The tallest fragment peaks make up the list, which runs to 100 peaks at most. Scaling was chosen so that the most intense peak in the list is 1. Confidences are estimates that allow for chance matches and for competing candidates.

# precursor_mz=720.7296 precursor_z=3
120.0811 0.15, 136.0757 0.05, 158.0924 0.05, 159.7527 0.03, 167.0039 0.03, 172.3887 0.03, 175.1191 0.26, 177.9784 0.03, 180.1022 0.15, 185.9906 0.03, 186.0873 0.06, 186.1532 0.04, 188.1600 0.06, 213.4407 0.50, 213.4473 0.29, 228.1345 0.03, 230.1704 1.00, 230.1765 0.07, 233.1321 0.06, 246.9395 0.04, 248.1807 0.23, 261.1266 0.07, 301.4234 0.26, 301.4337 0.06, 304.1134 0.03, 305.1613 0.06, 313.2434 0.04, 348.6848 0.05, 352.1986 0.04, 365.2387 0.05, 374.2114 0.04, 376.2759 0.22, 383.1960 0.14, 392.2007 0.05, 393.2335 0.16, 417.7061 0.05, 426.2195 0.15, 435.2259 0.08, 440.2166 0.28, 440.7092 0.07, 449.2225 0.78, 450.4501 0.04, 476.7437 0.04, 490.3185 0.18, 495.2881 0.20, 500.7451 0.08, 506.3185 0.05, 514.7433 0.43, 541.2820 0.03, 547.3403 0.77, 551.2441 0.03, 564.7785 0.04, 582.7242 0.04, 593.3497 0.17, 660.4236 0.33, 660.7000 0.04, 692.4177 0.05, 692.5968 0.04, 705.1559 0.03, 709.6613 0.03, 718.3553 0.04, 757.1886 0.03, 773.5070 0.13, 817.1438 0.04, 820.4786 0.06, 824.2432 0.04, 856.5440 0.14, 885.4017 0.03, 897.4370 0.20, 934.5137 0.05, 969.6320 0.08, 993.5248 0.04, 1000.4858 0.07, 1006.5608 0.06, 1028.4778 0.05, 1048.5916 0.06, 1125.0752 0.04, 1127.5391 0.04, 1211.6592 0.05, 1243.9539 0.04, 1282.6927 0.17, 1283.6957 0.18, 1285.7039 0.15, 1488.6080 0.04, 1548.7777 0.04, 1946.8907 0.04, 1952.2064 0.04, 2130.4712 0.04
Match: (tmt)-QHSNSNMVIM(ox)LIGNK(tmt), probability 99%
Precursor error: +3.4 ppm
Share of listed intensity explained: 50%
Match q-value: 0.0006
Protein: Ras-related protein Rab-2A (Rab2a, P53994)
Species: Mus musculus
Measured neutral mass: 2159.167 Da
Residues whose order the peaks leave open: Q1-H2, S3-N4, I9-M10
Identified fragments: 230.1704 [cleaved tag]; 348.6848 [b4++]; 374.2114 [IM(ox)L internal]; 376.2759 [y1]; 383.1960 [b5-H2O++]; 392.2007 [b5++]; 440.2166 [b6-H2O++]; 440.7092 [b6-NH3++]; 449.2225 [b6++]; 490.3185 [y2]; 495.2881 [b2]; 514.7433 [b7++]; 547.3403 [y3]; 660.4236 [y4]; 773.5070 [y5]; 856.5440 [y6-CH4SO]; 897.4370 [b6]; 969.6320 [y7-CH4SO]; 1000.4858 [a7]; 1028.4778 [b7]; 1127.5391 [b8]

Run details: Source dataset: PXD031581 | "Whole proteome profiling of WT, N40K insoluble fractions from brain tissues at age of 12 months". Sample from Mus musculus. Digestion: trypsin. Measured on Q Exactive HF (HCD).